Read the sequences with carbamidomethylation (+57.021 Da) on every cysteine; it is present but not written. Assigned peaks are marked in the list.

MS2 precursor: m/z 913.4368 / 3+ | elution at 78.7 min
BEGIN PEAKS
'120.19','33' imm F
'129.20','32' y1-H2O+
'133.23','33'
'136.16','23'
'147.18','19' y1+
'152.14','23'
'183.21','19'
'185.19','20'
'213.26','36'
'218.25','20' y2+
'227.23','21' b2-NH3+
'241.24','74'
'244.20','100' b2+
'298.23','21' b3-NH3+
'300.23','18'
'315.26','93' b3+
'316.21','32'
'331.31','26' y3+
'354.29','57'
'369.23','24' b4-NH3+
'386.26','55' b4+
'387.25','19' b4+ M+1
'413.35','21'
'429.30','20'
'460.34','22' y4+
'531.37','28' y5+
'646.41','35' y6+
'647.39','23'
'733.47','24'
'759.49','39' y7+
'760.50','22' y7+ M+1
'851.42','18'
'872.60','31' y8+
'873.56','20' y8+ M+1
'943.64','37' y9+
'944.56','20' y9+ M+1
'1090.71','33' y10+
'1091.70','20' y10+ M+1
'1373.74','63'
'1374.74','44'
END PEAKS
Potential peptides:
#1 DQAAIDASCKECDALFALLDAELAK (prob. 99%)
Mods: only the fixed ones
Formula: C116H188N30O42S2
Calculated mass: 2737.2939 Da
Error: -1.9 ppm
Protein's organism: Escherichia coli

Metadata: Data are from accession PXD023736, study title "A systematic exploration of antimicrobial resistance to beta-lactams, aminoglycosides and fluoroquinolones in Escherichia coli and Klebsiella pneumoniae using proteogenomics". Sample source (organism): Escherichia coli. Sample details: material: cell pellet; medium: Mueller-Hinton II broth; time: overnight culture. Peptides were produced with trypsin as the protease. The instrument in this experiment was Orbitrap Fusion Lumos; ions were fragmented by HCD. Low-resolution MS/MS; allow 0.5 m/z on fragment masses.